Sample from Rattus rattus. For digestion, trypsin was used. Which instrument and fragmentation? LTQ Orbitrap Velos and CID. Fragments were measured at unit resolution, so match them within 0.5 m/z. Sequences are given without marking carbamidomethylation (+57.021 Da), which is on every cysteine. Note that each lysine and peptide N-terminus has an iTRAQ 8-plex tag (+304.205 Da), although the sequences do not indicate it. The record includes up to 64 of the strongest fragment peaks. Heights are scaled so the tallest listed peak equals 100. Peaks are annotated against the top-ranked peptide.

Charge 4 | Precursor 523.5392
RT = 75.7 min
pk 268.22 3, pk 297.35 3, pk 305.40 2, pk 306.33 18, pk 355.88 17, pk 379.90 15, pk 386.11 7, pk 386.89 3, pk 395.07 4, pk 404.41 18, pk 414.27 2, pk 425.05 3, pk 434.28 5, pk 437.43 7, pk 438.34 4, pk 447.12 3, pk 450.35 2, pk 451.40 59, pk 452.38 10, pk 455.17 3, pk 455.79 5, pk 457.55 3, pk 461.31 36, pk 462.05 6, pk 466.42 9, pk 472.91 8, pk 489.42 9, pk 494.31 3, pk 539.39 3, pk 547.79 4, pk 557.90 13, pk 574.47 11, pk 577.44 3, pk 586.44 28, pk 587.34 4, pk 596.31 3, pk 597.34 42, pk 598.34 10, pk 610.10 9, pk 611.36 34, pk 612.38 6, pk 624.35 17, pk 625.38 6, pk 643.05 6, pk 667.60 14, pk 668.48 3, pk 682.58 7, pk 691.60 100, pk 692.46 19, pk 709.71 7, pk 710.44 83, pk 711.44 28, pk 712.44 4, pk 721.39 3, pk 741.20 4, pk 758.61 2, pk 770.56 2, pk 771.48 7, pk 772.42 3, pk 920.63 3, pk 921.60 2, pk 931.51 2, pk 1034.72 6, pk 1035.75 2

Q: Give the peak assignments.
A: 306.33 y_2 2+; 355.88 b_3 2+; 379.90 y_3 2+; 404.41 b_4 2+; 451.40 y_1; 452.38 y_1 isotope; 489.42 b_6 2+; 557.90 y_7 2+; 574.47 b_8 2+; 586.44 y_8 2+; 597.34 b_2; 598.34 b_2 isotope; 610.10 b_9 2+; 611.36 y_2; 612.38 y_2 isotope; 643.05 y_9 2+; 667.60 b_10 2+; 691.60 y_10 2+; 710.44 b_3; 711.44 b_3 isotope; 920.63 b_5; 1034.72 b_7; 1035.75 b_7 isotope

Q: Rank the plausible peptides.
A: EYLPIGGLADFCK
Estimated confidence: firm
Competing matches: none

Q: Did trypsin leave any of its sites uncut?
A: No, none.

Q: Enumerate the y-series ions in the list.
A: y1, y2, y3, y7, y8, y9 and y10.

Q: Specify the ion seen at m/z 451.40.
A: The signal at m/z 451.40 is annotated y_1: the last residue (K), charge 1+.

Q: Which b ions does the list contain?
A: b2, b3, b4, b5, b6, b7, b8, b9 and b10.